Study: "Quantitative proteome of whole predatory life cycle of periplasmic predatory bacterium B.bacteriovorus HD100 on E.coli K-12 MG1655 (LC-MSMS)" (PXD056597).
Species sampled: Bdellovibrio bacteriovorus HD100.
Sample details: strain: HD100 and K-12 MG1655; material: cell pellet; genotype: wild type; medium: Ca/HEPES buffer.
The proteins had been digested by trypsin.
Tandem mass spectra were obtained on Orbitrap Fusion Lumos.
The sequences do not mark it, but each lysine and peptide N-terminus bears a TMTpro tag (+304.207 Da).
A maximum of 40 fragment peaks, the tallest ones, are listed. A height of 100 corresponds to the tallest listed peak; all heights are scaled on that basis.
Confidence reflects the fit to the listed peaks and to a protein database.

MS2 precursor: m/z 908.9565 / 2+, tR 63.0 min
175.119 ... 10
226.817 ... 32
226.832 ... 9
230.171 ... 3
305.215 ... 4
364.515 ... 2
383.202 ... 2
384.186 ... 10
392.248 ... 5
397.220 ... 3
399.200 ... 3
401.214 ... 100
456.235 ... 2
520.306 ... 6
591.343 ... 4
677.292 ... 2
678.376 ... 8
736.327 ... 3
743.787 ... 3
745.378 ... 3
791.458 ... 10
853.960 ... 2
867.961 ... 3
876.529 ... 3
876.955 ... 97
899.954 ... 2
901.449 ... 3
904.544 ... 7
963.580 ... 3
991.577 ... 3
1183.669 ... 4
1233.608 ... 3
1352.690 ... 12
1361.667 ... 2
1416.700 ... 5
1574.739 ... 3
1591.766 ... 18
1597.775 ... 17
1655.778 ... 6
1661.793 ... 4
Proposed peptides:
  SQASLLSM[Oxidation]YDPER, 99%
Mods: oxidation on M8
Theoretical neutral mass: 1815.8998 Da
Share of listed intensity explained: 67%
Backbone bonds with an ion: 9 of 12
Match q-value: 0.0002
Source protein: Molybdopterin oxidoreductase, iron-sulfur binding subunit (hmoA, Q6MML9)
Residues: 138-150
Protein's organism: Bdellovibrio bacteriovorus
Explained peaks: y1 (175.119), y3 (401.214), b1 (392.248), b2 (520.306), b3 (591.343), b4 (678.376), b5 (791.458), b6 (904.544), b7 (991.577), b10 (1416.700), y3-18 (383.202), y3-17 (384.186), y11-64 (1233.608), y12-64 (1361.667), a7 (963.580), precursor-64(2+) (876.955), precursor-18(2+) (899.954), cleaved tag (305.215)